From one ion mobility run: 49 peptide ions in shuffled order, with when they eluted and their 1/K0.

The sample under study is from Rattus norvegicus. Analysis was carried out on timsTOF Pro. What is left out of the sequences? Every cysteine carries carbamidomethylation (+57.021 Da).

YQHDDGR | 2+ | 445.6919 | 4.3 min | 0.797
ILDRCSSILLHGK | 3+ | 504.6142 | 29.4 min | 0.842
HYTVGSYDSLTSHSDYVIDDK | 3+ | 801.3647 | 41.1 min | 1.048
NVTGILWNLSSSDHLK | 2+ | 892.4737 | 67.8 min | 1.191
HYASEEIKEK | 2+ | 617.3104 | 7.6 min | 0.971
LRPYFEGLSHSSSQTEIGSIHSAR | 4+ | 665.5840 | 38.5 min | 0.985
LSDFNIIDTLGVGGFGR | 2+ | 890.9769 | 80.9 min | 1.135
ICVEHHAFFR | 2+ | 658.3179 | 24.4 min | 1.014
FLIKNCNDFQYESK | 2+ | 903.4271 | 38.0 min | 1.156
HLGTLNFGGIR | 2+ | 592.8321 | 43.2 min | 0.951
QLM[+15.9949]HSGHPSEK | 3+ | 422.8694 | 5.2 min | 0.767
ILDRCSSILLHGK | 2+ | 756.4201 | 29.4 min | 1.083
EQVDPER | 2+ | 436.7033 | 7.9 min | 0.821
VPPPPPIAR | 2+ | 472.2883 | 26.2 min | 0.827
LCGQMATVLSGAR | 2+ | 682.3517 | 42.6 min | 0.990
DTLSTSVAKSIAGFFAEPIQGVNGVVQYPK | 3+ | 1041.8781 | 83.5 min | 1.138
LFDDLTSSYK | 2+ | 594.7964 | 48.4 min | 0.932
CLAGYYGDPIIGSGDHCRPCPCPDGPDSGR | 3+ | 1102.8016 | 44.0 min | 1.135
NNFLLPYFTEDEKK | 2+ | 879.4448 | 67.0 min | 1.137
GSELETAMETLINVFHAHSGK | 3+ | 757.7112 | 82.0 min | 0.992
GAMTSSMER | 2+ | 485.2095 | 9.9 min | 0.840
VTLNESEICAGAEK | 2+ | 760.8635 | 33.3 min | 1.029
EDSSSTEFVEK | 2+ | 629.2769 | 15.9 min | 0.928
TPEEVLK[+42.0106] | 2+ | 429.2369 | 25.5 min | 0.828
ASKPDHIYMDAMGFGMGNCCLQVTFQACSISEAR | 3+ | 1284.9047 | 75.7 min | 1.185
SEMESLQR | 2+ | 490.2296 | 13.3 min | 0.837
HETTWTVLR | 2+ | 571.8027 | 30.6 min | 0.936
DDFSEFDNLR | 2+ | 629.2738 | 54.6 min | 0.957
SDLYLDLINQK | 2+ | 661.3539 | 64.6 min | 0.997
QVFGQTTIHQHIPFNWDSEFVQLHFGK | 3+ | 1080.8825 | 76.4 min | 1.138
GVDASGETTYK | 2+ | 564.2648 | 9.9 min | 0.884
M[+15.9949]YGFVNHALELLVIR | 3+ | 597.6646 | 79.4 min | 0.882
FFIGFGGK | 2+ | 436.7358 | 60.1 min | 0.799
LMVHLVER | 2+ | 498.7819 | 30.2 min | 0.883
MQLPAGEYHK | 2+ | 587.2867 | 20.1 min | 0.929
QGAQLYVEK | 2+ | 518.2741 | 18.7 min | 0.872
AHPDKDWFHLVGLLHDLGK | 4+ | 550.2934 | 75.0 min | 0.851
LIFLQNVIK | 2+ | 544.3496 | 73.5 min | 0.897
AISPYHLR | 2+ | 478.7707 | 19.9 min | 0.871
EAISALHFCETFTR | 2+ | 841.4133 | 55.0 min | 1.135
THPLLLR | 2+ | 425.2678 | 18.9 min | 0.828
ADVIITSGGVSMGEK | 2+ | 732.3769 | 42.7 min | 1.041
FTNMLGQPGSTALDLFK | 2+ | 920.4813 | 79.4 min | 1.176
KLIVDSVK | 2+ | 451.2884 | 17.5 min | 0.846
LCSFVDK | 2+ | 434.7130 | 21.2 min | 0.808
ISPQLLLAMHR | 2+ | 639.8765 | 55.1 min | 1.023
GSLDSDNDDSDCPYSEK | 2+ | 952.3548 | 15.8 min | 1.124
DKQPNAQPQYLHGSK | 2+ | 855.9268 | 9.3 min | 1.087
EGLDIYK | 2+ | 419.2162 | 29.7 min | 0.765